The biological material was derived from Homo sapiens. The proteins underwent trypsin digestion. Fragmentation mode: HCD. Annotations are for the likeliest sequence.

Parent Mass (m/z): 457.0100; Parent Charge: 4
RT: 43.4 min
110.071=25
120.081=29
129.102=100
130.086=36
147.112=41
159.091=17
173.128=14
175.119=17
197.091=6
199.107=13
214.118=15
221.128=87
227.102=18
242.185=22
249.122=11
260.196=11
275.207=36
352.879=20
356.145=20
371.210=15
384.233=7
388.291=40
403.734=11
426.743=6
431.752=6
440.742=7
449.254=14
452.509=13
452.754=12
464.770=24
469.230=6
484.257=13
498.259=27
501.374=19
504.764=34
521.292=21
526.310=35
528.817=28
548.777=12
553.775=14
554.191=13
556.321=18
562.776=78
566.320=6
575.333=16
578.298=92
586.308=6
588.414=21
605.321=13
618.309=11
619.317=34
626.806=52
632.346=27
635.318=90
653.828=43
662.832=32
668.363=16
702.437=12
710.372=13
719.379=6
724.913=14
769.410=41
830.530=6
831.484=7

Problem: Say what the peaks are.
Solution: 129.102 [y1-H2O], 221.128 [a2], 562.776 [b9^2], 653.828 [b11-H2O^2], 147.112 [y1], 769.410 [b6], 388.291 [y3], 130.086 [y1-NH3], 275.207 [y2], 526.310 [y13^3], 619.317 [b10^2], 662.832 [b11^2], 120.081 [immonium F], 528.817 [y9^2], 498.259 [b8^2], 632.346 [b5], 110.071 [immonium H], 242.185 [int LK], 521.292 [int NIRH], 588.414 [y5], 352.879 [y9^3], 356.145 [int PEE], 501.374 [y4], 227.102 [int PE], 575.333 [y14^3], 553.775 [b9-H2O^2], 199.107 [int PE-CO], 710.372 [b12-H2O^2], 452.509 [p-H2O^4], 452.754 [p-NH3^4], 249.122 [b2], 384.233 [int NIR], 719.379 [b12^2], 469.230 [int PEEL], 431.752 [y14^4], 830.530 [y7]

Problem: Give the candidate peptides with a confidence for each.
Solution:
1) TFNIRHPEELSLLKK, fairly high